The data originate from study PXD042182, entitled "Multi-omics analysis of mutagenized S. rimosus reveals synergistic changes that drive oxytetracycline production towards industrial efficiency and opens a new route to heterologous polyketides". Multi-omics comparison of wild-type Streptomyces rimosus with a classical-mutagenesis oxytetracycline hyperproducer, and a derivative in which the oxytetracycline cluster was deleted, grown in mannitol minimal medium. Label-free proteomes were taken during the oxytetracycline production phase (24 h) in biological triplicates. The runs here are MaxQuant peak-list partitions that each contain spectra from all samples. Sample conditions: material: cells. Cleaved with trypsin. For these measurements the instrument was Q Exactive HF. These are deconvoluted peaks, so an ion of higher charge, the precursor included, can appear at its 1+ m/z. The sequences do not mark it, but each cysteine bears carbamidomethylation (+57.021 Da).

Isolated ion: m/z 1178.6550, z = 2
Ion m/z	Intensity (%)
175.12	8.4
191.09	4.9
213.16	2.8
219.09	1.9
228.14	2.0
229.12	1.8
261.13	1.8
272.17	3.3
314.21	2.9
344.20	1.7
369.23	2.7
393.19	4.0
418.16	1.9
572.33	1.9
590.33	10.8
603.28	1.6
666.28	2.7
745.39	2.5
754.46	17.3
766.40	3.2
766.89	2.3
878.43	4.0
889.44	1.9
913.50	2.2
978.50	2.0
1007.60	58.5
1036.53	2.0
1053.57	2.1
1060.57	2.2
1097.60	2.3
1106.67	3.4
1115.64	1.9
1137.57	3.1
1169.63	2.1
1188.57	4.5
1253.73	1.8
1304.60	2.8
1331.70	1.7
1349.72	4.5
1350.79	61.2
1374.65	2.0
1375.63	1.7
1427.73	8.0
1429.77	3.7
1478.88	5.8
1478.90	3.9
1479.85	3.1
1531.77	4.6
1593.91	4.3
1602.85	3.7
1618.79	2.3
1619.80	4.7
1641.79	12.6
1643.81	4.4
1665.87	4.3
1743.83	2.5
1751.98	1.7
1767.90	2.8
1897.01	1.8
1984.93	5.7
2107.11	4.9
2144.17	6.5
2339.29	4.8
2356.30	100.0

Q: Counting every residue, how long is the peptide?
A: The peptide has 23 residues.

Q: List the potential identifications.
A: LVTFGSSADKPFVPGVPVGQVVR
How sure: 99%
Competing matches: none close

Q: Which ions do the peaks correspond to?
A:
175.12: y1+
213.16: b2+
228.14: internal-QV
314.21: b3+
344.20: internal-PFV
745.39: b8-H2O+
754.46: y7+
878.43: b9+
1007.60: y10+
1106.67: y11+
1169.63: parent-H2O++
1253.73: y12+
1331.70: b13-H2O+
1349.72: b13+
1350.79: y13+
1478.88: y14+
1593.91: y15+
1602.85: b16+
1751.98: y17+
2144.17: y21+
2356.30: parent+

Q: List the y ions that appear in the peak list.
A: y1, y7, y10, y11, y12, y13, y14, y15, y17 and y21.

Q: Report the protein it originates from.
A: Cell shape-determining protein MreC (mreC, A0ABY3Z672), residues 219 to 241.

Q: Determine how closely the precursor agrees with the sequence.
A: Theoretical m/z = 1178.6548, thus error = +0.2 ppm.

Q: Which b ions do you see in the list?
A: b2, b3, b9, b13 and b16.